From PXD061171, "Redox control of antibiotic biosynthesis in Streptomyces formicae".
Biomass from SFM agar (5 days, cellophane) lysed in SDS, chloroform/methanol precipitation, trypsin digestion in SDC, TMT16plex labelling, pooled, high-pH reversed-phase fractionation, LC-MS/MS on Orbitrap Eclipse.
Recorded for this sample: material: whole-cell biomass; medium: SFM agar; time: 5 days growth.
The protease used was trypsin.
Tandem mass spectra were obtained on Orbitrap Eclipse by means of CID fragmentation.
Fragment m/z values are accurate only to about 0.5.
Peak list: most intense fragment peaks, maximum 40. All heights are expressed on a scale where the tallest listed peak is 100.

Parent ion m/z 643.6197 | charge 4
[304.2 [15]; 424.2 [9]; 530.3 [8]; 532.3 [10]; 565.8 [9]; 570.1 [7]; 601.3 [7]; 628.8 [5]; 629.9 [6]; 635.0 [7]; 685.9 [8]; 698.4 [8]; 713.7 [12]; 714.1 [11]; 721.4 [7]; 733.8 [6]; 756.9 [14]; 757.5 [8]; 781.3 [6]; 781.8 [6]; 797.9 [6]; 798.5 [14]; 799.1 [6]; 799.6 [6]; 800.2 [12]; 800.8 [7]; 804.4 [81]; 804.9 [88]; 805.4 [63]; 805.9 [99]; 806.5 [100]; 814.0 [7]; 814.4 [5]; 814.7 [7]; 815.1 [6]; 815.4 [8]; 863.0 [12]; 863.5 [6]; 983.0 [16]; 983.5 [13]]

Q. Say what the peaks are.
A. 304.2 -> y2 2+ +RK(+304.21), 685.9 -> y10 2+, 721.4 -> y11 2+ +A, 756.9 -> y12 2+ +A, 806.5 -> y13 2+ +V, 863.0 -> y14 2+ +I, 714.1 -> y17 3+ +REE, 424.2 -> b4 2+, 530.3 -> b6 2+ +IV, 565.8 -> b7 2+ +A, 601.3 -> b8 2+ +A, 629.9 -> b9 2+ +G, 698.4 -> b10 2+ +H, 733.8 -> b11 2+ +A, 983.0 -> b16 2+

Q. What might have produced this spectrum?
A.
1. (+304.21)-QREEIVAAGHAQLAADRK(+304.21) - 0.99

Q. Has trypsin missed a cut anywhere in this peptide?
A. Yes; the enzyme missed 2, after R2 and R17.